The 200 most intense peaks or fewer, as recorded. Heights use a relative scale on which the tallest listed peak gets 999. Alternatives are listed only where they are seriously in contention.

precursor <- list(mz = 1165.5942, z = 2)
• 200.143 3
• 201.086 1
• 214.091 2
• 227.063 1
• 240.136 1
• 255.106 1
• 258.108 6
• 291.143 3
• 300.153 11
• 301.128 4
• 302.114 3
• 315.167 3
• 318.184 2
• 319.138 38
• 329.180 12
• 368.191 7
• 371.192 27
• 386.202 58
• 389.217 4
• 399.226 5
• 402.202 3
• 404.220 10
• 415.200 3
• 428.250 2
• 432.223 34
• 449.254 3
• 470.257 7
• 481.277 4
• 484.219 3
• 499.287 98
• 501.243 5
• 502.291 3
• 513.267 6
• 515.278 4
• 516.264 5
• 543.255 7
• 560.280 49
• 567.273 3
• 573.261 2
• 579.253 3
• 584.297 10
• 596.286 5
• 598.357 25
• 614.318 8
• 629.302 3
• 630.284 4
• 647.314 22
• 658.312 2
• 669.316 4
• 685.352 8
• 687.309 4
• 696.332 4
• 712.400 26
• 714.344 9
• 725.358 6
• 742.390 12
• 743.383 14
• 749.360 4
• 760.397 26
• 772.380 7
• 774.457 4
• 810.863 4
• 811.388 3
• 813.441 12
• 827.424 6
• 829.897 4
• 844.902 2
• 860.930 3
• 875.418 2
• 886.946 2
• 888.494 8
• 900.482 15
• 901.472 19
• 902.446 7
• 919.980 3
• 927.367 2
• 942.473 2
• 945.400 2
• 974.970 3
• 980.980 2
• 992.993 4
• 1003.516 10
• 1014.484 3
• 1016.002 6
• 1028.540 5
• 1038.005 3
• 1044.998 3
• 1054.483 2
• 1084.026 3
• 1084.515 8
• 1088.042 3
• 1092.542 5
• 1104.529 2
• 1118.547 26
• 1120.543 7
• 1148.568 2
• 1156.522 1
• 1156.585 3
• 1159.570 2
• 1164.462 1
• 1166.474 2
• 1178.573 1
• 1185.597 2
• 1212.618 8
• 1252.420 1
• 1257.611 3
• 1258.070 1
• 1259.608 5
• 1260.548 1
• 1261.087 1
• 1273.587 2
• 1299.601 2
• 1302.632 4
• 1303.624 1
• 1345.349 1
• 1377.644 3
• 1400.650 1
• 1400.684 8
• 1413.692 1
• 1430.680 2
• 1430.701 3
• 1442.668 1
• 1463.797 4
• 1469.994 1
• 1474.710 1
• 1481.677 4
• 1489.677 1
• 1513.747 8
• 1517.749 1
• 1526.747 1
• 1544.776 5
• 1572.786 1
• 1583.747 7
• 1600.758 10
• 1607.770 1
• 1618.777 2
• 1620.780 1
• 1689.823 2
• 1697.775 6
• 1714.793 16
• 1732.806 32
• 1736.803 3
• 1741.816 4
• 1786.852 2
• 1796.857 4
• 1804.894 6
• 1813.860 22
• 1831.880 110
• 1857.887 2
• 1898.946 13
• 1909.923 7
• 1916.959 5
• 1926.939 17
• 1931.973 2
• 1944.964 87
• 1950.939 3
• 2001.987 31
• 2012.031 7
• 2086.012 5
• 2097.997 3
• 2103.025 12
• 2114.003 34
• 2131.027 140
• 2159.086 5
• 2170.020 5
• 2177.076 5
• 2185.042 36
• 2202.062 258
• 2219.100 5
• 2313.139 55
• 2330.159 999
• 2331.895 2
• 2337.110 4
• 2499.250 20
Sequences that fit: no peptide assigned

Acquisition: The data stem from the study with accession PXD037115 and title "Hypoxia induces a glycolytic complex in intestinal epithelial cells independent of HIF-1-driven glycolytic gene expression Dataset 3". The sample originates from Homo sapiens. Sample conditions: strain: Caco-2; material: cells. Peptides were generated by digestion with trypsin. Run on Q Exactive. Peaks come from MaxQuant's processed lists, in which most multiply charged fragments are given as 1+.